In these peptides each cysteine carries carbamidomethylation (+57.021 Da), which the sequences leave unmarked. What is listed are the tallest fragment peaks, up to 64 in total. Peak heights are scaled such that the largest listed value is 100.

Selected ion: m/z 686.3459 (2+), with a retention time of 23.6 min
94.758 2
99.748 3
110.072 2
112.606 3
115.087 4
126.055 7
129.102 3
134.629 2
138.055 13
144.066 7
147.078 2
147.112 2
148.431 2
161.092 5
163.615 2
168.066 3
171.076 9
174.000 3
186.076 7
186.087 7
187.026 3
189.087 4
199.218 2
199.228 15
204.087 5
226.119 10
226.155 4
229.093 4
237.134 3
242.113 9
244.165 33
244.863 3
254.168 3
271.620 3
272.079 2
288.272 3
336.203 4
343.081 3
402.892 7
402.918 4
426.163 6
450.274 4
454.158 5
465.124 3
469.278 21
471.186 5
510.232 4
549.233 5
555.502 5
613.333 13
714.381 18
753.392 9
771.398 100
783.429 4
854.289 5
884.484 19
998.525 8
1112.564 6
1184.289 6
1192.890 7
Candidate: TSANNLGTGSPQPK (99%)
Mods: none; Molecular formula: C56H94N18O22; Calculated mass: 1370.6790 Da; Mass error: -1.3 ppm; Share of listed intensity explained: 62%; Precursor neutral mass: 1370.677 Da; Stretches of unproven order: T1-S2, G9-S10, P11-Q12
Assignments: 147.11 y1 | 244.17 y2 | 469.28 y4 | 613.33 y6 | 714.38 y7 | 771.40 y8 | 884.48 y9 | 998.53 y10 | 1112.56 y11 | 189.09 b2 | 129.10 y1-H2O | 226.16 y2-H2O | 753.39 y8-H2O | 171.08 b2-H2O | 242.11 b3-H2O | 471.19 b5-NH3 | 161.09 a2 | 186.09 int(AN) | 226.12 int(PQ) | 229.09 int(NN)

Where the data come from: The biological material was derived from Schistosoma mansoni. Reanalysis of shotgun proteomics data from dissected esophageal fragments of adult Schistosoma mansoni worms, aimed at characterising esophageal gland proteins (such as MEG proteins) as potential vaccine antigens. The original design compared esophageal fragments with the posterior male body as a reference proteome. Experimental condition: material: esophageal fragment of adult worm; time: adult, 45 days after mouse infection. Enzyme used for proteolysis: trypsin. Spectrometer: Q Exactive HF.